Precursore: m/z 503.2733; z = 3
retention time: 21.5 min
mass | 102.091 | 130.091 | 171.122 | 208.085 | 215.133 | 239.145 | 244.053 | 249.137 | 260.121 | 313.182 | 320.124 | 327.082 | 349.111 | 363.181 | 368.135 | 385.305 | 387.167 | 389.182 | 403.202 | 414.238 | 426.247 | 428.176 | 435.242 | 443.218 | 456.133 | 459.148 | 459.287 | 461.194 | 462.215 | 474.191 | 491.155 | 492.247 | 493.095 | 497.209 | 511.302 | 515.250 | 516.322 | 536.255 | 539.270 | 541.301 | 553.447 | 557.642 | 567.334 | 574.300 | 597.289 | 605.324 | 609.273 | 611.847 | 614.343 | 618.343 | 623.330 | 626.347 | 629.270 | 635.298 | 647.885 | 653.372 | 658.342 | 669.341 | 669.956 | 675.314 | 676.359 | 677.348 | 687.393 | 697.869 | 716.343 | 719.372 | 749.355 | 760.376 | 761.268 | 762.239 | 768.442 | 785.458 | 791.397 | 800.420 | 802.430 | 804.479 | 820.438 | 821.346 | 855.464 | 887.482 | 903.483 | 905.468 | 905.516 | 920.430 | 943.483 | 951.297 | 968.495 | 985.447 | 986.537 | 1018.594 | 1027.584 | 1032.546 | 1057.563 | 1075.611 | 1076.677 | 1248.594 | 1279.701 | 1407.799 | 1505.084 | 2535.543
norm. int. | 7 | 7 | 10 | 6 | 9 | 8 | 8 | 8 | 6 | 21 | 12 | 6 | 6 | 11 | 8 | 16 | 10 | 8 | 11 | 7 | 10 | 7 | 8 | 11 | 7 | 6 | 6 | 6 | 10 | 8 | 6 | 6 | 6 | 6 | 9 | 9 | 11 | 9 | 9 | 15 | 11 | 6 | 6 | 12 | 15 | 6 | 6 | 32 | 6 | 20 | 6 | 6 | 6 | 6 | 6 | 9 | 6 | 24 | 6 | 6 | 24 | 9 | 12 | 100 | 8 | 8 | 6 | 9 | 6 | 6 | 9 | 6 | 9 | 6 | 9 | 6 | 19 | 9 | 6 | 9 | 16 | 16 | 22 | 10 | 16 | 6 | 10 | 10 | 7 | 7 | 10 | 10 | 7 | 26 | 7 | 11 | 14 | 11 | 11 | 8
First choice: IGDFGLTKAIETDK (0.99)
Modified residues: none; Chemical formula: C67H110N16O23; Theoretical neutral mass: 1506.7930 Da; Bonds covered: 9 of 13; Protein match: Tyrosine-protein kinase JAK1 (JAK1, P23458); Location: 1019-1032; Neutral mass: 1506.798 Da
Ion assignments: 363.181 is y3, 605.324 is y5, 676.359 is y6, 905.516 is y8, 1018.594 is y9, 1075.611 is y10, 611.847 is y11^2, 669.341 is y12^2, 697.869 is y13^2, 903.483 is b9, 658.342 is y6-H2O, 887.482 is y8-H2O

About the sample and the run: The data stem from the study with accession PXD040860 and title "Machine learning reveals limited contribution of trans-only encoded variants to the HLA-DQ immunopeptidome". Origin (species): Homo sapiens. Recorded for this sample: run type: fraction series; strain: IHW09052; material: HLA-homozygous B lymphoblastoid cells; medium: RPMI with 15% fetal bovine serum and sodium pyruvate; extract: HLA-DQ-bound peptides (SPVL3 antibody affinity eluate); fraction: RP-HPLC fraction 21. Digestion: none; peptides measured without protease treatment. The mass spectrometer used for acquisition was TripleTOF 5600.